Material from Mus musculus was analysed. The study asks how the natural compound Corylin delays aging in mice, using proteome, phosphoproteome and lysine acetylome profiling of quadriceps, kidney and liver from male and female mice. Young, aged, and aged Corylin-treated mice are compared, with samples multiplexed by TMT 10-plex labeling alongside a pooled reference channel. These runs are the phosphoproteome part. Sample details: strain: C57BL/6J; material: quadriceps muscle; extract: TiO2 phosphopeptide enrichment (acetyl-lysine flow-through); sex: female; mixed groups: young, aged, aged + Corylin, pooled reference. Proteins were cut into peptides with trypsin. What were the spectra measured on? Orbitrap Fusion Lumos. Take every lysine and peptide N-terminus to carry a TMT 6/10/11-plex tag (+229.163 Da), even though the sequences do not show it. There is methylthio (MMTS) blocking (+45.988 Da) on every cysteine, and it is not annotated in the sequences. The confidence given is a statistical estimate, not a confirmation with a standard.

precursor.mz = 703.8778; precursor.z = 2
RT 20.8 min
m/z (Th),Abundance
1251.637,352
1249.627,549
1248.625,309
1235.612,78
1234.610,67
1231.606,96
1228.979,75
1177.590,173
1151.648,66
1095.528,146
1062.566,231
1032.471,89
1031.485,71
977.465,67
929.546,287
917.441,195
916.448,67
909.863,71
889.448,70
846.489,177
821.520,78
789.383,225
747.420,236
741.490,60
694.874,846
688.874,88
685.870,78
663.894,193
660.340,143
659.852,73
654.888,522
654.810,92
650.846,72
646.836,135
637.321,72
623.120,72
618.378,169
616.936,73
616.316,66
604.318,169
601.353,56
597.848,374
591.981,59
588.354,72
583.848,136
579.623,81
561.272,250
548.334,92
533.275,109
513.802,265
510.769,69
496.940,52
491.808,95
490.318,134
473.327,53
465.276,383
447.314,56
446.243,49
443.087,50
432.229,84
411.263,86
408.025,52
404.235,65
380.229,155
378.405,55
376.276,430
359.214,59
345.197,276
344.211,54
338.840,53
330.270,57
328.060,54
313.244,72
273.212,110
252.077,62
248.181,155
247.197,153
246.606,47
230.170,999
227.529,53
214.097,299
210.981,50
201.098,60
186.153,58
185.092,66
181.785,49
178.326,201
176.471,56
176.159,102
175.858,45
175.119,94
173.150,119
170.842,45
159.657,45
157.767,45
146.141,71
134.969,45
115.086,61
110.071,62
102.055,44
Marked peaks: 376.28: y1; 490.32: y2; 618.38: y3; 747.42: y4; 846.49: y5; 1062.57: y7; 345.20: b1; 432.23: b2; 561.27: b3; 660.34: b4; 789.38: b5; 917.44: b6; 1031.49: b7; 601.35: y3-17; 404.24: a2; 533.28: a3; 889.45: a6; 694.87: parent-18^2; 102.06: imm(E); 230.17: tag ion
Sequence: DSEVEQNK
Assignment confidence: 0.99
PTMs: only the fixed ones; Calculated monoisotopic mass: 1405.7455 Da; Explained intensity: 35%; Protein match: Dystrobrevin alpha (Dtna, Q9D2N4); Residues: 367-374; Measured neutral mass: 1405.741 Da